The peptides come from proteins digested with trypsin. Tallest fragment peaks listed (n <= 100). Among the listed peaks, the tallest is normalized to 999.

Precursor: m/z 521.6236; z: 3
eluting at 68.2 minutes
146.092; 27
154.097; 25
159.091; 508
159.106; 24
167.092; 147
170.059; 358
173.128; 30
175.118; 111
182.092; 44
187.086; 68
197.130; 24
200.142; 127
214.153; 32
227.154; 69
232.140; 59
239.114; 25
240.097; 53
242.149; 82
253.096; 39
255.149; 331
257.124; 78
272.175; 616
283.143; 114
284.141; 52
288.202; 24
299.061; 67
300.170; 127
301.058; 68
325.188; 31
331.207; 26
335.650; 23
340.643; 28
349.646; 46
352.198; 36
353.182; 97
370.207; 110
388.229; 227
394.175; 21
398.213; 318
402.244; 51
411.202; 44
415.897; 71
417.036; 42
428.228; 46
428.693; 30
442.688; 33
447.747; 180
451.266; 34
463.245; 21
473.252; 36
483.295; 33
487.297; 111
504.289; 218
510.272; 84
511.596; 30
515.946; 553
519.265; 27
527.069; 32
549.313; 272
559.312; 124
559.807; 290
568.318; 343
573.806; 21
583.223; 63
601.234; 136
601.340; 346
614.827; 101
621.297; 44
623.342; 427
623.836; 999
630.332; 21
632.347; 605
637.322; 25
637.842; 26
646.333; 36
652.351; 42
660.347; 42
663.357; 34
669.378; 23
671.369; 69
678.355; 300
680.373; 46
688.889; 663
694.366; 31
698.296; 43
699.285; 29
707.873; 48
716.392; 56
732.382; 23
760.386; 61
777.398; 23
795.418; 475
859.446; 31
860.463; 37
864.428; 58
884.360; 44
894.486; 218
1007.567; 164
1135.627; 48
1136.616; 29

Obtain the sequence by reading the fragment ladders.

The precursor ion at m/z 521.6236 carries charge 3+, so its neutral mass is 1561.849 Da.

y ladder as read from the C-terminus, with water plus a proton (19.018) as the base:
y1 175.118: +156.100 = R
y2 232.140: +57.022 = G
y3 331.207: +99.067 = V
y4 388.229: +57.022 = G
y5 487.297: +99.068 = V
y6 601.340: +114.043 = N
y7 795.418: +194.078 = H(+57.02)
y8 894.486: +99.068 = V
y9 1007.567: +113.081 = L/I
y10 1135.627: +128.060 = Q
From the last y ion to the intact peptide (MH+): 427.23 = a gap that this step does not resolve

From the N-terminus, the b series, with one proton (1.007) as its origin:
b2 300.170: +299.163 = a gap, perhaps L/I + W
b3 428.228: +128.058 = Q

Together the steps give <299.163>QQLVH(+57.02)NVGVGR, with each open stretch written as its mass. Mass does not tell L from I, so L stands for either.

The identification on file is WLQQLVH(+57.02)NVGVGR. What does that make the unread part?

- WL: calculated 299.163, observed 299.163
Peptide mass: 1561.848 Da (calculated).

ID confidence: 90%
Fragment matches:
ion	m/z
Imm-W	159.091
y1	175.118
int. LQ-CO	214.153
y2	232.140
int. LQ	242.149
int. QQ	257.124
a2	272.175
b2	300.170
y3	331.207
int. LQQ	370.207
y4	388.229
y7++	398.213
b3-NH3	411.202
b3	428.228
y8++	447.747
b7-NH3++	473.252
int. LQQL	483.295
y5	487.297
y9++	504.289
precursor-NH3+++	515.946
y10-NH3++	559.807
y10++	568.318
y6	601.340
y11-NH3++	623.836
y11++	632.347
y12-NH3++	680.373
y12++	688.889
y7	795.418
y8	894.486
y9	1007.567
y10	1135.627